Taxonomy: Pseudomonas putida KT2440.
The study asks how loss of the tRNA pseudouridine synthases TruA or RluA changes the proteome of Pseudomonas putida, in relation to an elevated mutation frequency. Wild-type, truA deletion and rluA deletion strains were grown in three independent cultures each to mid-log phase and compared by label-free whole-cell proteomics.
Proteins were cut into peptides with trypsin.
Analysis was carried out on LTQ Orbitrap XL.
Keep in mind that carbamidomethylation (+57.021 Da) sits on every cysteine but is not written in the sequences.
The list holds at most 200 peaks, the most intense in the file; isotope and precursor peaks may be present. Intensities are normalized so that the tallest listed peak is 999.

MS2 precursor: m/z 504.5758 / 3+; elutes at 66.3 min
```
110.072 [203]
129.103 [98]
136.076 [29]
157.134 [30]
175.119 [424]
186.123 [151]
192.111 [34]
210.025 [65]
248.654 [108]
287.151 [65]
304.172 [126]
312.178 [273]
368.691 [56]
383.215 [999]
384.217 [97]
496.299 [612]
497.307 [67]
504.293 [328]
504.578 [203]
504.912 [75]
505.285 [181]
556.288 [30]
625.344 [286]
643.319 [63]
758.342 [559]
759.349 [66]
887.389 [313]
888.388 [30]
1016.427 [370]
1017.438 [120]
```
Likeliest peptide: NVRDASDEEIAHR
Match confidence: very strong
PTMs: none | Molecular formula: C60H98N22O24 | Calculated monoisotopic mass: 1510.7124 Da | Error: -4.5 ppm | Bond coverage: 8 of 12 | Organism: Pseudomonas putida | Observed mass: 1510.706 Da | Termini: one end was not made by the enzyme | Residues the ladder does not order: N1-A5
Fragment annotation: y3 at 383.22, y4 at 496.30, b7 at 758.34, y1 at 175.12, b9 at 1016.43, b8 at 887.39, y5 at 625.34, y2 at 312.18, H immonium at 110.07, prec+++ at 504.58, a2 at 186.12, y5-H2O++ at 304.17, b9 isotope at 1017.44, y4++ at 248.65, y3 isotope at 384.22, prec+++ isotope at 504.91, y4 isotope at 497.31, b7 isotope at 759.35, b6 at 643.32, y6-H2O++ at 368.69, y3++ at 192.11, b5 at 556.29, b8 isotope at 888.39